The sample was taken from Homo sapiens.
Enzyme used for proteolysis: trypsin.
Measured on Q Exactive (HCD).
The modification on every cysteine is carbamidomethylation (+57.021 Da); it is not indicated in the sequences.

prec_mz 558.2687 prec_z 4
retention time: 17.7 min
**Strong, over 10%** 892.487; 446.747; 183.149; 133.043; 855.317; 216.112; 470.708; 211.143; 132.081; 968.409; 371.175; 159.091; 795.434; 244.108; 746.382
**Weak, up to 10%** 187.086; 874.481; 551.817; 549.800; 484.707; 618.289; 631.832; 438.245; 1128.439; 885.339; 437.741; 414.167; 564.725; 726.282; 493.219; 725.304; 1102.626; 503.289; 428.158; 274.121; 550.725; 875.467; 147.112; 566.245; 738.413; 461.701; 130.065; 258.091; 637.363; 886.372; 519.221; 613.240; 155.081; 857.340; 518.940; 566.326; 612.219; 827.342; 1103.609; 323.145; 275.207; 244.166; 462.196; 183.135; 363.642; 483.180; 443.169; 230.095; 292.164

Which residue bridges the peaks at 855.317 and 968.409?
gap=113.092; residue=leucine or isoleucine (L/I); residue mass=113.084

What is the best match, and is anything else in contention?
GWGHQCELCPLPGTAQYKK, 99%

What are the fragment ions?
133.043 → imm. C(cam)
147.112 → y1
155.081 → int. PG
159.091 → imm. W
183.149 → int. PL-CO
211.143 → int. PL
216.112 → a2
230.095 → int. CP-CO
244.108 → b2
258.091 → int. CP
274.121 → int. LC
275.207 → y2
292.164 → int. YK
323.145 → int. GHQ
363.642 → b6++
371.175 → int. LCP
428.158 → b7++
437.741 → y8-H2O++
438.245 → y8-H2O++ iso1
446.747 → y8++
483.180 → int. GHQC
484.707 → b8++
503.289 → y9++
551.817 → y10++
564.725 → b9++
566.245 → b5
566.326 → y4
613.240 → b10++
618.289 → int. PGTAQY
631.832 → y11++
637.363 → y5
726.282 → b6
738.413 → y6
795.434 → y7
855.317 → b7
874.481 → y8-H2O
875.467 → y8-NH3
892.487 → y8
968.409 → b8
1102.626 → y10
1128.439 → b9

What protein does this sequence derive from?
Fibrillin-2 (FBN2, P35556), residues 2417 to 2435.

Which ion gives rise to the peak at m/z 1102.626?
m/z: 1102.626 | Ion: y10 | Description: the last 10 residues (PLPGTAQYKK), charge 1+

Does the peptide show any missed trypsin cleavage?
n = 1; after K18.